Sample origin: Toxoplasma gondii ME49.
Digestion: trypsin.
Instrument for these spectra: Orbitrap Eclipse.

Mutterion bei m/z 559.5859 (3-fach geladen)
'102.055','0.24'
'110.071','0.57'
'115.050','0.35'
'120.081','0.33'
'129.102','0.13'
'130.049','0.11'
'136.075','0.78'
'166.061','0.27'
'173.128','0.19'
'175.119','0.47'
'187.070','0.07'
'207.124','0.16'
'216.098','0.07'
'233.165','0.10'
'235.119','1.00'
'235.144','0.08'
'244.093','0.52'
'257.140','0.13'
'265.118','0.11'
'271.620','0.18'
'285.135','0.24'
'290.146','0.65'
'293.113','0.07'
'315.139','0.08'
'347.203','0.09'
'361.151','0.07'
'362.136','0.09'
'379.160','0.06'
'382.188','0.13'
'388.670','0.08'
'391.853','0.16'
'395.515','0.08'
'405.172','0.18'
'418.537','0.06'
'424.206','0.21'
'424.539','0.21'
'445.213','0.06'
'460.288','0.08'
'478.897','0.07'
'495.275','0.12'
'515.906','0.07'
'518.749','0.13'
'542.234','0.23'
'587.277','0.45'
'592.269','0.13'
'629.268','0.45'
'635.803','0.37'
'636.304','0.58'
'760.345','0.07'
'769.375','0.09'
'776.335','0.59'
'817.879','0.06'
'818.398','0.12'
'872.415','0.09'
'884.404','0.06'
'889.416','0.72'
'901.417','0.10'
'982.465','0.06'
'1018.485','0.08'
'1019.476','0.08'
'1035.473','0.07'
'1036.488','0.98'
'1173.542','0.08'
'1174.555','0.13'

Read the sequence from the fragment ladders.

Neutral precursor mass: 1675.736 Da, from m/z 559.5859 at charge 3+.

From the C-terminus, the y series, with water plus one proton (19.018) as its origin:
y1 175.119: +156.101 = R
y2 290.146: +115.027 = D
y3 405.172: +115.026 = D
y4 542.234: +137.062 = H
y5 629.268: +87.034 = S
y6 776.335: +147.067 = F
y7 889.416: +113.081 = L/I
y8 1036.488: +147.072 = F
y9 1173.542: +137.054 = H
Subtracting the last y ion from MH+: 503.20 = a gap that this step does not resolve

Reading the b ions from the N-terminus, with a proton (1.007) as the start:
b? 115.050: +114.043 = possibly N, or G + G
b? 244.093: +129.043 = E
b? 901.417: +657.324 = a gap that this step does not resolve

The complement of y 1173.542 lies 260.12 from b 244.093: maybe L/I + M(+15.99), or P + Y; order not shown

What the steps support is <gap 114.043>E<gap 260.12>HFLFSHDDR; they leave the rest open. Leu and Ile weigh the same, so both are written L.

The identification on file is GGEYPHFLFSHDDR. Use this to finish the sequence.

The gap of 114.043 is GG, calculated 114.043.
The gap of 260.12 is YP, calculated 260.116.
Calculated mass 1675.738 Da; observed 1675.736 Da.

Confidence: 0.99
Peak assignments: {"y1": 175.12, "y2": 290.15, "y3": 405.17, "y4": 542.23, "y4²⁺": 271.62, "y5": 629.27, "y5²⁺": 315.14, "y6": 776.34, "y6²⁺": 388.67, "y7": 889.42, "y7²⁺": 445.21, "y8": 1036.49, "y8²⁺": 518.75, "y9": 1173.54, "y9²⁺": 587.28, "y10²⁺": 635.80, "b2": 115.05, "b3": 244.09, "b8": 901.42, "y8-H2O": 1018.49, "a3": 216.10, "int GE": 187.07, "int PH-CO": 207.12, "int PH": 235.12, "int HF-CO": 257.14, "int EY-CO": 265.12, "int HF": 285.14, "int EY": 293.11, "int PHF": 382.19, "int PHFL": 495.28, "immonium E": 102.06, "immonium H": 110.07, "immonium F": 120.08, "immonium Y": 136.08}